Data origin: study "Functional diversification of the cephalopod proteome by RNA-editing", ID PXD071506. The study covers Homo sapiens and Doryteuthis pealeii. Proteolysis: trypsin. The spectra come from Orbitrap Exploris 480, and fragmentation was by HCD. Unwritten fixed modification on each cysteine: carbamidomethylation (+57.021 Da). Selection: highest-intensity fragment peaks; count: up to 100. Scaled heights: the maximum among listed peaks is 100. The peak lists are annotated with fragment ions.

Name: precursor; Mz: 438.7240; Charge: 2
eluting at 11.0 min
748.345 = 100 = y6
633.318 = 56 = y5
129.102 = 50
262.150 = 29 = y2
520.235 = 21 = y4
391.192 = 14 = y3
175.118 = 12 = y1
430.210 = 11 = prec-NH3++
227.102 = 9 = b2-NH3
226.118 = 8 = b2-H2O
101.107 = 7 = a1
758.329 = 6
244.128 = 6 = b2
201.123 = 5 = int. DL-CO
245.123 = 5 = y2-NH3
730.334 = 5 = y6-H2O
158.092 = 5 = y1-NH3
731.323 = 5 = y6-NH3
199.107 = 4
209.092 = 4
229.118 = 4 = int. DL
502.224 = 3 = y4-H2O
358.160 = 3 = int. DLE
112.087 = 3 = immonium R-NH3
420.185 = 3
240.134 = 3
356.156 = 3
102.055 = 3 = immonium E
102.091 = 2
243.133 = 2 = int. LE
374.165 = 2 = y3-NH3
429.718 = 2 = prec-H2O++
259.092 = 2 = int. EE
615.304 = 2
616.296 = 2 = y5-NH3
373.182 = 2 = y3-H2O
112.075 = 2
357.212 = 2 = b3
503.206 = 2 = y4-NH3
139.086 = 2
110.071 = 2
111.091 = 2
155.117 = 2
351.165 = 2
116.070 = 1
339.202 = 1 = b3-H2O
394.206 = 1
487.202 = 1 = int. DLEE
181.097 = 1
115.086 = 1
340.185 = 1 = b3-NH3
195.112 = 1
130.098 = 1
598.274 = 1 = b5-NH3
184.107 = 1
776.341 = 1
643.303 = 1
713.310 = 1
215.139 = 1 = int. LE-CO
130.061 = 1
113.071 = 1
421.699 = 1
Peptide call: KDLEESR (very strong, 99%)
Modified residues: none | Molecular formula: C35H61N11O15 | Theoretical neutral mass: 875.4349 Da | Precursor error: -1.6 ppm | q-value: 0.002 | Residues whose order the peaks leave open: none